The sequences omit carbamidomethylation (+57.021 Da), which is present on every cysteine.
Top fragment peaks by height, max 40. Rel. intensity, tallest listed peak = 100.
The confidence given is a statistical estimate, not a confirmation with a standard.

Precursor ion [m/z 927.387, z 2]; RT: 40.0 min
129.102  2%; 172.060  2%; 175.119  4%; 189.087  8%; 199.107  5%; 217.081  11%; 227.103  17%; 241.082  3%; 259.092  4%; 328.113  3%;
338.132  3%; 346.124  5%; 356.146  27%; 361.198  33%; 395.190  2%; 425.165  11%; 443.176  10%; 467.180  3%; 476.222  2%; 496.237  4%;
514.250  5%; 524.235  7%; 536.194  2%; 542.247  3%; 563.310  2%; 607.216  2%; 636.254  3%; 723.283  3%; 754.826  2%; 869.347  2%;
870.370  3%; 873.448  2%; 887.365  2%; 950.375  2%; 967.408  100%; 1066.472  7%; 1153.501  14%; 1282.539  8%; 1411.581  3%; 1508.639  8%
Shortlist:
- SEEPEESVPFSCDWR (confidence 99%)
Modified residues: only the fixed ones
Formula: C79H112N20O30S
Monoisotopic mass: 1852.7574 Da
Cleavages seen: 12 of 14
Observed mass: 1852.759 Da
Peak labels: 175.119 y1, 189.087 a2, 199.107 internal EP-CO, 217.081 b2, 227.103 internal EP, 241.082 internal EE-H2O, 259.092 internal EE, 328.113 b3-H2O, 338.132 internal EEP-H2O, 346.124 b3, 356.146 internal EEP, 361.198 y2, 425.165 b4-H2O, 443.176 b4, 476.222 y3, 542.247 internal PEESV, 607.216 internal PFSCD, 636.254 y4, 723.283 y5, 754.826 y12++, 869.347 b8-H2O, 887.365 b8, 950.375 y7-NH3, 967.408 y7, 1066.472 y8, 1153.501 y9, 1282.539 y10, 1411.581 y11, 1508.639 y12

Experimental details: Sample details: run type: standard. Fragmented by HCD. These are synthetic peptides, not a digest.